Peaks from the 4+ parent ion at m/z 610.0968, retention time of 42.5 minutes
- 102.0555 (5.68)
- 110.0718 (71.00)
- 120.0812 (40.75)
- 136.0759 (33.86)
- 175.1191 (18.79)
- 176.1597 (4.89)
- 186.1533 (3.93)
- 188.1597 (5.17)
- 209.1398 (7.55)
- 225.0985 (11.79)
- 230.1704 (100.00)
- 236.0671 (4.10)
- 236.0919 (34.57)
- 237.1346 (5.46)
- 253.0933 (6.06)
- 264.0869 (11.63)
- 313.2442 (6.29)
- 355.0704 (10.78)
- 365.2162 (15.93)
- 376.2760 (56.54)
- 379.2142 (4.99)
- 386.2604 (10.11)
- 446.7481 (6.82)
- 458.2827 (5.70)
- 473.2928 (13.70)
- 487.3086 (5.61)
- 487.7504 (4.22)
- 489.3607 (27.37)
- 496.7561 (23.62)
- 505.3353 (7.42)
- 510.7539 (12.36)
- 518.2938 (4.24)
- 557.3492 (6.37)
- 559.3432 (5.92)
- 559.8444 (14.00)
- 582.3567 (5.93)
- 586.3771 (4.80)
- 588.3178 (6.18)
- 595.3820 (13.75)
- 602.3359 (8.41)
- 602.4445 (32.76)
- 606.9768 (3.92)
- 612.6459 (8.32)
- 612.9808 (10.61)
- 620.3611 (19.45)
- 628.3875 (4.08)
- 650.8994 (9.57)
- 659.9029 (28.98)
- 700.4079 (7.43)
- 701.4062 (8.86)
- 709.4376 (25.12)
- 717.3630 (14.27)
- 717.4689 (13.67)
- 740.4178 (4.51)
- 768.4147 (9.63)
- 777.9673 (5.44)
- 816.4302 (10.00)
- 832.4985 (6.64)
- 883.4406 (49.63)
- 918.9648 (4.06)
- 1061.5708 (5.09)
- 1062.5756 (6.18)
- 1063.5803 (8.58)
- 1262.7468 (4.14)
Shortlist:
* (tmt)-YFK(succ)DHVEK(tmt)DDIIK(tmt): 0.90
PTMs: a TMT 6/10/11-plex tag on the N-terminus, succinylation on K3, a TMT 6/10/11-plex tag on K8 and a TMT 6/10/11-plex tag on K13
Chemical formula: C104[13C]12H180N21[15N]3O32
Precursor error: +2.9 ppm
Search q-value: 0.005
Source protein: Kelch-like protein 41 (Klhl41, A2AUC9)
Location: 231-243
Neutral mass: 2436.358 Da
What each peak is: 102.06 imm. E, 110.07 imm. H, 120.08 imm. F, 136.08 imm. Y, 209.14 internal HV-CO, 225.10 internal DH-CO, 230.17 tag ion, 237.13 internal HV, 253.09 internal DH, 376.28 y1, 473.29 y8^3, 487.31 internal EK(tmt), 489.36 y2, 510.75 b5^2, 586.38 y6-H2O^2, 588.32 internal K(tmt)DD, 595.38 y6^2, 602.34 internal EK(tmt)D, 602.44 y3, 612.65 b10^3, 612.98 b10^3 M+1, 650.90 y7-H2O^2, 659.90 y7^2, 701.41 internal VEK(tmt)D, 709.44 y8^2, 717.36 internal EK(tmt)DD, 717.47 y4, 740.42 a3, 768.41 b3, 777.97 y9^2, 832.50 y5, 883.44 b4

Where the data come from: The sample originates from Mus musculus. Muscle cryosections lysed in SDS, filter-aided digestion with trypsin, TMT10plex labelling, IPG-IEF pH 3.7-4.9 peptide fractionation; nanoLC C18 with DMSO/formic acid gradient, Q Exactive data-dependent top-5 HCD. The sample: strain: C57BL/6 background; material: tibialis anterior muscle; health: mixed: healthy and Duchenne muscular dystrophy models; multiplexed genotypes: wild type, mdx, mdx52 (3 mice each); fraction: IEF fraction 43. Digested with trypsin. Acquisition details: instrument Q Exactive, fragmentation HCD.